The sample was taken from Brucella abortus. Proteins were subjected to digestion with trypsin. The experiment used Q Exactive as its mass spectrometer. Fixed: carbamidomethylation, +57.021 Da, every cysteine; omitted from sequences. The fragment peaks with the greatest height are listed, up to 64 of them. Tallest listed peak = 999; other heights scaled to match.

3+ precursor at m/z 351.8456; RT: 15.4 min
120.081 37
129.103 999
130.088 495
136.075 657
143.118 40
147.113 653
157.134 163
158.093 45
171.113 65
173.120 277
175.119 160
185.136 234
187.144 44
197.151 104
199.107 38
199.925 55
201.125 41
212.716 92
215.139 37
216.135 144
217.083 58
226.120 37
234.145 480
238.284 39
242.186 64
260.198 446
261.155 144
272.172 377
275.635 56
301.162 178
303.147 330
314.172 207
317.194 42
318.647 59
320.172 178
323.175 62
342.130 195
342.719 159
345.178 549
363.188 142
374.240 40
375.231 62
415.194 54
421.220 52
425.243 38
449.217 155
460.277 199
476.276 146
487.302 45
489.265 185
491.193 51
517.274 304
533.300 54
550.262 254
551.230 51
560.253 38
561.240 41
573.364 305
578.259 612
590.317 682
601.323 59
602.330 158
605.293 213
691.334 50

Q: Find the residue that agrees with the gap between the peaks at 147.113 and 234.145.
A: The gap comes to 87.032. The residue that fits is serine (S), residue mass 87.032.

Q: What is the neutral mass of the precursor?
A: Evaluating 3 × (m/z − 1.00728) gives 1052.515 Da.

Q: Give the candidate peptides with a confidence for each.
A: YREELESK, probability 99%

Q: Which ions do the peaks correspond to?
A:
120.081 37 ?
129.103 999 y1-H2O
130.088 495 y1-NH3
136.075 657 imm(Y)
143.118 40 ?
147.113 653 y1
157.134 163 ?
158.093 45 ?
171.113 65 ?
173.120 277 ?
175.119 160 ?
185.136 234 ?
187.144 44 ?
197.151 104 ?
199.107 38 ?
199.925 55 ?
201.125 41 ?
212.716 92 ?
215.139 37 ?
216.135 144 y2-H2O
217.083 58 ?
226.120 37 ?
234.145 480 y2
238.284 39 ?
242.186 64 ?
260.198 446 ?
261.155 144 ?
272.172 377 ?
275.635 56 ?
301.162 178 ?
303.147 330 b2-NH3
314.172 207 ?
317.194 42 ?
318.647 59 ?
320.172 178 b2
323.175 62 ?
342.130 195 ?
342.719 159 ?
345.178 549 y3-H2O
363.188 142 y3
374.240 40 ?
375.231 62 ?
415.194 54 internal REE
421.220 52 a3
425.243 38 ?
449.217 155 b3
460.277 199 ?
476.276 146 y4
487.302 45 ?
489.265 185 ?
491.193 51 ?
517.274 304 ?
533.300 54 ?
550.262 254 a4
551.230 51 ?
560.253 38 b4-H2O
561.240 41 ?
573.364 305 ?
578.259 612 b4
590.317 682 ?
601.323 59 ?
602.330 158 ?
605.293 213 ?
691.334 50 ?

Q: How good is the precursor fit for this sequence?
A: The expected m/z is 351.8452, making the error +1.1 ppm.

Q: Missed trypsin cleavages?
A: 1 skipped, after R2.

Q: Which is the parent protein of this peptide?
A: Uroporphyrin-III C-methyltransferase (BruAb2_0745, Q577N7), residues 69 to 76.

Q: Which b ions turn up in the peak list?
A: b2, b3 and b4.